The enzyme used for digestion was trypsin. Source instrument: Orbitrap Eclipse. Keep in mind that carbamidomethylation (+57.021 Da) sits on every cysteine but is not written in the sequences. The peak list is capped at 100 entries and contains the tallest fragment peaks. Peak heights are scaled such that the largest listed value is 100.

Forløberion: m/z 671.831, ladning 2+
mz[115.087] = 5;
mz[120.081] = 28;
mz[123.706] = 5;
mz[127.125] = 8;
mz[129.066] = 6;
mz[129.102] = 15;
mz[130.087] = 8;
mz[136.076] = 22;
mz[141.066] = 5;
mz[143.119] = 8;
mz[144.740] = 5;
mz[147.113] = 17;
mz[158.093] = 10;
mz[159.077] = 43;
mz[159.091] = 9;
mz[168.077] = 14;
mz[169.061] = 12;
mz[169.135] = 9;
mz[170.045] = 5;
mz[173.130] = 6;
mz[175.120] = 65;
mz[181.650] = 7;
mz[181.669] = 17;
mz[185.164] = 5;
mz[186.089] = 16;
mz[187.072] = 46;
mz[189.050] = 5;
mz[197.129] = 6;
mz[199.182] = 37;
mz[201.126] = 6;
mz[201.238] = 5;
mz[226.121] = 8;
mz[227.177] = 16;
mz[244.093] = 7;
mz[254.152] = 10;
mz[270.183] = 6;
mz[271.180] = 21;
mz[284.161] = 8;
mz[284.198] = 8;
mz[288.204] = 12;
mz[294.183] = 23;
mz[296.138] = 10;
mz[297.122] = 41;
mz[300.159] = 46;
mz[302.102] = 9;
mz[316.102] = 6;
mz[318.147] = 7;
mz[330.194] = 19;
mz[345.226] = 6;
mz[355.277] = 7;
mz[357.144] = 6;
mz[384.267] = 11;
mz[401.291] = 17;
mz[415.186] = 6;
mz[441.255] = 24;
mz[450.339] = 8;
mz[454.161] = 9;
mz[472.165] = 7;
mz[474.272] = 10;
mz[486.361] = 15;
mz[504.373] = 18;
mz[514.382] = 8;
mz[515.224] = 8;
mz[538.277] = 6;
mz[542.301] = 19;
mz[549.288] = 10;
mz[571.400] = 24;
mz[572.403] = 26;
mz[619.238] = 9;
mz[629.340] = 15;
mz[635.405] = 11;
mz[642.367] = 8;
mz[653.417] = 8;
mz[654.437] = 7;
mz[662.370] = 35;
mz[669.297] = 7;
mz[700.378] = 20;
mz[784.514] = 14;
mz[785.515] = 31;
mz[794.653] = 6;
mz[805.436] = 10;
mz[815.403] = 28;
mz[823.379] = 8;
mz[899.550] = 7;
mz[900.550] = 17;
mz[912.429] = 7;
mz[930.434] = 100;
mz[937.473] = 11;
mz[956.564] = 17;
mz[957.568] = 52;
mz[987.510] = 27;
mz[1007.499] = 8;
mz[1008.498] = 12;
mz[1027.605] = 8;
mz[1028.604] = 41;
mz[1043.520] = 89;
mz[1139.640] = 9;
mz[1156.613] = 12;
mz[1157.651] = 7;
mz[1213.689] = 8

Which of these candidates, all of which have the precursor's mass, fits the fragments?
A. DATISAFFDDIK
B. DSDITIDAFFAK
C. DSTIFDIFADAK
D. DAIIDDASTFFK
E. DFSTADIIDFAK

Option D. Matched b and y ions per candidate: 2 for A, 1 for B, 1 for C, 11 for D and 1 for E.

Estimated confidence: confident
Explained peaks: 120.081 = F immonium; 129.102 = y1-H2O; 130.087 = y1-NH3; 147.113 = y1; 159.077 = a2; 169.061 = b2-H2O; 187.072 = b2; 294.183 = y2; 300.159 = b3; 302.102 = int(DDA); 415.186 = int(IDDA); 441.255 = y3; 542.301 = y4; 629.340 = y5; 700.378 = y6; 815.403 = y7; 912.429 = y8-H2O; 930.434 = y8; 1043.520 = y9; 1156.613 = y10